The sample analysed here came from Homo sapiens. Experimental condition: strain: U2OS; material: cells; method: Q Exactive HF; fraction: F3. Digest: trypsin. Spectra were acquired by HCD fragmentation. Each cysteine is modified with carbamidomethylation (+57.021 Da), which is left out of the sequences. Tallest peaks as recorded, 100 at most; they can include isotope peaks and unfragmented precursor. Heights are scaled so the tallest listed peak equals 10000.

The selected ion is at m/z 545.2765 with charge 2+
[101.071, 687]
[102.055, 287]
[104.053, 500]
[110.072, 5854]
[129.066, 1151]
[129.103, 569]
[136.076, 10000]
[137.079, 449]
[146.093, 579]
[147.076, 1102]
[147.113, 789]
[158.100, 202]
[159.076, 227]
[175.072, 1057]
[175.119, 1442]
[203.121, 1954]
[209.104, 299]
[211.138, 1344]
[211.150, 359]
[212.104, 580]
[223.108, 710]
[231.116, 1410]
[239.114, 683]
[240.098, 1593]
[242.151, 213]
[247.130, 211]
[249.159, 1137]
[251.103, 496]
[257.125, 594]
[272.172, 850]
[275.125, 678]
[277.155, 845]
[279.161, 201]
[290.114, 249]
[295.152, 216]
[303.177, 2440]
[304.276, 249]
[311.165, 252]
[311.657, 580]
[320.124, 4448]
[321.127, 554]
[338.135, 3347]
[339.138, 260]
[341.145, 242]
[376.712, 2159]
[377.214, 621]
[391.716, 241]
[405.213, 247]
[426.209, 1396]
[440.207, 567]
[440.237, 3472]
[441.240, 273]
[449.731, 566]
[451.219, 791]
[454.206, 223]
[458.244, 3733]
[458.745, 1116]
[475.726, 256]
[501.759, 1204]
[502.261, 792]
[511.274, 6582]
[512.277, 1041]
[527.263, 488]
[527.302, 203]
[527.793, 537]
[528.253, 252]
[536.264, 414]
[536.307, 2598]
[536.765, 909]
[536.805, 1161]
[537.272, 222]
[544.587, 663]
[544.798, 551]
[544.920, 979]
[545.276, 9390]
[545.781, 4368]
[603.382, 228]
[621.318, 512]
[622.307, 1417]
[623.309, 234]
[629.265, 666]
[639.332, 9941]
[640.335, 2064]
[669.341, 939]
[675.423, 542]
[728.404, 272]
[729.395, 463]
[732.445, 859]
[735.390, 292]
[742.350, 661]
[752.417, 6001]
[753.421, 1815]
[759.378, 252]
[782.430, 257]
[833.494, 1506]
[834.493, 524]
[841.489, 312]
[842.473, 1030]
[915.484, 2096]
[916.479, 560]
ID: SSYLQAHQR 99%
Mods: none
Calculated mass: 1088.5363 Da
Measured neutral mass: 1088.538 Da
Order taken from the database: none
Annotation:
- immonium Y, 136.076
- y(5), 639.332
- precursor 2+, 545.276
- y(4), 511.274
- y(6), 752.417
- immonium H, 110.072
- b(3)-H2O, 320.124
- precursor 2+ M+1, 545.781
- y(7) 2+, 458.244
- y(3), 440.237
- b(3), 338.135
- y(2), 303.177
- y(6) 2+, 376.712
- y(7), 915.484
- y(5) M+1, 640.335
- y(6) M+1, 753.421
- y(1), 175.119
- y(5)-NH3, 622.307
- y(8) 2+, 501.759
- YL-CO internal, 249.159
- y(7) 2+ M+1, 458.745
- a(2), 147.076
- b(2), 175.072
- y(4) M+1, 512.277
- precursor-NH3 2+, 536.765
- YL internal, 277.155
- y(8) 2+ M+1, 502.261
- b(4), 451.219
- SY-CO internal, 223.108
- immonium Q, 101.071
- y(6) 2+ M+1, 377.214
- y(5)-NH3 2+, 311.657
- y(7)-NH3 2+, 449.731
- y(7) M+1, 916.479
- b(3)-H2O M+1, 321.127
- SY internal, 251.103
- immonium Y M+1, 137.079
- AH internal, 209.104
- y(6)-NH3, 735.390
- y(3) M+1, 441.240
- b(3) M+1, 339.138
- YLQ internal, 405.213
- y(5)-NH3 M+1, 623.309
- LQ internal, 242.151